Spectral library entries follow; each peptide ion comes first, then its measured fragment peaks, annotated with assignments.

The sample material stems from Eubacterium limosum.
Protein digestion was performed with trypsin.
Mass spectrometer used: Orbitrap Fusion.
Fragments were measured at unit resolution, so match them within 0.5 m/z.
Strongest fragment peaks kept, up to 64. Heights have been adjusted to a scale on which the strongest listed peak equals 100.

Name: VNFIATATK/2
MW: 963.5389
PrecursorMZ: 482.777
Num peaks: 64
197.06 5 b2-NH3
214.13 20 b2
215.21 3
229.57 3
235.28 3
316.42 4
339.81 9
361.37 31 b3
362.06 5
367.07 4
374.99 4
376.00 12
391.12 7
396.72 6
420.32 17 y4
429.41 19
432.30 3
433.46 7
441.20 6
444.34 3
446.70 17
447.86 30
455.94 86
456.60 4
457.24 12 b4-NH3
461.44 8
462.61 9
463.53 4
465.22 16
468.35 35
469.05 3
471.02 20
471.96 7
473.62 29
474.32 45
475.30 4
476.67 100
477.49 14
491.36 52 y5
492.31 7 y5 isotope
520.69 4
528.35 3 b5-NH3
535.69 4
545.72 10
574.87 3
576.52 6
586.92 5
604.37 27 y6
604.99 6
605.71 11
609.65 3
610.99 33
611.97 8
616.85 4
651.39 5
652.02 4
696.35 6
711.09 3
733.43 3 y7-H2O
750.43 6
751.46 72 y7
752.43 34 y7 isotope
753.27 3
865.48 9 y8
Reliability: 0.99

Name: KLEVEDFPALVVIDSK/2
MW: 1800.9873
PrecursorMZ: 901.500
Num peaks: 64
438.41 7
462.23 9 y4
561.43 11 y5
599.26 7 b5
714.38 25 b6
831.07 10
852.91 10
855.93 17
861.49 20 b7
866.49 9
875.08 13
875.85 8
876.78 7
880.20 16
880.88 11
892.27 17
893.13 22
941.57 47 y9
942.56 16 y9 isotope
984.12 14
1001.42 11
1008.08 11
1012.49 34 b9-NH3
1013.23 8
1015.65 7
1016.46 8
1036.10 10
1037.21 8
1040.56 59
1041.36 14
1044.04 11
1044.91 100
1064.84 22
1065.78 20
1069.54 68
1070.46 13
1071.47 7
1073.97 14
1088.67 37 y10
1089.65 17 y10 isotope
1098.07 9
1119.97 17
1120.69 7
1142.65 12 b10
1203.76 29 y11
1204.71 8 y11 isotope
1229.16 13
1240.83 31
1241.76 34 b11
1273.26 10
1274.00 29
1274.88 8
1278.41 7
1311.22 7
1312.00 11
1312.90 7
1332.77 20 y12
1333.81 9 y12 isotope
1340.79 12 b12
1345.26 10
1431.82 13 y13
1454.00 17 b13
1560.81 10 y14
1569.04 23 b14
Reliability: 0.99

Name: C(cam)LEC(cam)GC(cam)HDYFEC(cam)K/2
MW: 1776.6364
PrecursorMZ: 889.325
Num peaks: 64
307.22 6 y2
573.31 1
583.45 3 y4
675.44 4
676.95 2
688.43 5 y10 2+
698.05 16
699.12 1
736.47 2
744.19 3
746.29 5 y5
747.10 2 y5 isotope
753.15 3
806.52 3
827.36 2
830.80 1
835.14 9
836.18 14
837.03 6
844.15 2
850.21 2
853.79 6
854.73 4
861.41 3 y6
862.67 3
863.55 2
864.29 1
868.51 1
870.70 2
871.56 5
872.33 3
880.69 29 prec-H2O 2+
881.48 7
917.40 2 b7
981.17 1
998.56 3 y7
1015.47 3
1032.47 6 b8
1033.34 2 b8 isotope
1158.59 2
1162.57 3
1163.69 2
1195.50 3 b9
1196.50 2 b9 isotope
1215.55 4 y9
1216.51 2 y9 isotope
1269.69 4
1271.67 2
1272.72 100
1273.67 37
1274.74 4
1342.46 4 b10
1343.55 2 b10 isotope
1358.50 3 y10-NH3
1375.68 3 y10
1376.50 1 y10 isotope
1393.93 1
1394.84 2
1396.75 1
1454.54 2
1470.55 2
1471.58 6 b11
1472.63 3 b11 isotope
1504.59 2 y11
Reliability: 0.99